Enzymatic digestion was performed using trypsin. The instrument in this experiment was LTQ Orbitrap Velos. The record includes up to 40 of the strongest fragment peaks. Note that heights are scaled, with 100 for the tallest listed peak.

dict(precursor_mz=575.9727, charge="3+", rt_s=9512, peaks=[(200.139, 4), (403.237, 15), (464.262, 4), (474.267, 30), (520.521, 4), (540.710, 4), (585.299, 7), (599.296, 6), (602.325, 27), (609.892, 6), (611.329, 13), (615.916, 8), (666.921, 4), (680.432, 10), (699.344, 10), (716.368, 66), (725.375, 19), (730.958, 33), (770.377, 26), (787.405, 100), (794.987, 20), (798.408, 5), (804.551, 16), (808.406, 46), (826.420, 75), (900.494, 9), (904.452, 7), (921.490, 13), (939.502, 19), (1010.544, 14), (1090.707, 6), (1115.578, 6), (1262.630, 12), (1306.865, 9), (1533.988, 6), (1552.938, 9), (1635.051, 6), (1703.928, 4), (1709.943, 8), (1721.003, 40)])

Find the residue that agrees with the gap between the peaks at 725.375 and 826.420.
For a gap of 101.045, the match is threonine (T), with residue mass 101.048.

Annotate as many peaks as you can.
200.139 [a2], 464.262 [b4], 474.267 [y4], 585.299 [y5-NH3], 602.325 [y5], 611.329 [b5], 699.344 [y6-NH3], 716.368 [y6], 725.375 [b6], 770.377 [y7-NH3], 787.405 [y7], 808.406 [b7-H2O], 826.420 [b7], 900.494 [y8], 921.490 [b8-H2O], 939.502 [b8], 1010.544 [b9], 1115.578 [y10]

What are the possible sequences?
NIVHFNTLANQAVER
How sure: secure, 99%